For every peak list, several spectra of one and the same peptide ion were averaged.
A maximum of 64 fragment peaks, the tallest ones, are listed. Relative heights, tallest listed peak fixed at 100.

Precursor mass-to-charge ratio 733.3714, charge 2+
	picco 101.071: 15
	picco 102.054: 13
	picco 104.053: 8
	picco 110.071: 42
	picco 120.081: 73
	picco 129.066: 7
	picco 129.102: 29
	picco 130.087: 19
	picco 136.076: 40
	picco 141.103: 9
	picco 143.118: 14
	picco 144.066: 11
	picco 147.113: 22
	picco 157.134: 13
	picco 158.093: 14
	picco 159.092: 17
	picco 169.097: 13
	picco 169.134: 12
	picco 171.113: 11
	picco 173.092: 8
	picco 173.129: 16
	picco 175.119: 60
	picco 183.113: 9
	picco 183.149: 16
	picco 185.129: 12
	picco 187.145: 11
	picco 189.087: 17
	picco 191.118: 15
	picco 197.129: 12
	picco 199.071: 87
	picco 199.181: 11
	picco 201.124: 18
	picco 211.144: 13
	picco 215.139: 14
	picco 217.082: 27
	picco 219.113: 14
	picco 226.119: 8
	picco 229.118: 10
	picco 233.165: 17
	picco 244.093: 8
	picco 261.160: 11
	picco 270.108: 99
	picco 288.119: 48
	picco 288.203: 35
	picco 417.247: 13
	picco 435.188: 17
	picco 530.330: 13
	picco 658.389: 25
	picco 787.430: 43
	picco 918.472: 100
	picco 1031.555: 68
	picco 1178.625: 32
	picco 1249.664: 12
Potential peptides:
1) DTAFLMEQLELR (very high)
Mods: none | Chemical formula: C64H104N16O21S | Theoretical neutral mass: 1464.7283 Da | Matched intensity: 68% | Bonds covered: 10 of 11 | From protein: Co-chaperone protein HscB (hscB, P0A6L9) | Location: 88-99 | Order not shown by the fragments: D1-T2
Peaks accounted for: 101.071 [imm Q], 102.054 [imm E], 104.053 [imm M], 120.081 [imm F], 158.093 [y1-NH3], 173.092 [TA internal], 175.119 [y1], 189.087 [a2], 191.118 [AF-CO internal], 199.071 [b2-H2O], 217.082 [b2], 219.113 [AF internal], 233.165 [FL-CO internal], 261.160 [FL internal], 270.108 [b3-H2O], 288.119 [b3], 288.203 [y2], 417.247 [y3], 435.188 [b4], 530.330 [y4], 658.389 [y5], 787.430 [y6], 918.472 [y7], 1031.555 [y8], 1178.625 [y9], 1249.664 [y10]

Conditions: The sample analysed here came from Escherichia coli. The peptide ions were fragmented by HCD.